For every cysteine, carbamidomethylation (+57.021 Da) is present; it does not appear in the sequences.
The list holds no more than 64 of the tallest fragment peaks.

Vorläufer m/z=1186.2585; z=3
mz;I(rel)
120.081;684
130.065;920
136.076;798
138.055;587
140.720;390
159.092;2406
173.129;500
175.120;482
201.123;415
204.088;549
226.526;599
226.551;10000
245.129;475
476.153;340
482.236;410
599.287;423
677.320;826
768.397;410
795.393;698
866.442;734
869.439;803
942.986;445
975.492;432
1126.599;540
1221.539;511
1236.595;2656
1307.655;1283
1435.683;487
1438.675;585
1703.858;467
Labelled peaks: 136.08 -> Imm-Y, 159.09 -> Imm-W, 175.12 -> y1, 482.24 -> y4, 599.29 -> b7, 795.39 -> y7, 866.44 -> y8, 1236.60 -> y11, 1307.66 -> y12, 1435.68 -> y13
Proposed sequence: GAGLGENNLGALVWQLNDIWQAPSWAAIEYSGR
Match confidence: 90%
Modified residues: none; Molecular formula: C161H238N44O48; Theoretical neutral mass: 3555.7535 Da; Precursor mass error: +0.0 ppm; Share of listed intensity explained: 34%; Cleavages seen: 8 of 32; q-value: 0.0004

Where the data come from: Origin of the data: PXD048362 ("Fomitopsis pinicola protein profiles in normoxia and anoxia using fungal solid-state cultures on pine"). The sample is from Fomitopsis pinicola. The sample was digested using trypsin. Instrument = Orbitrap Exploris 480.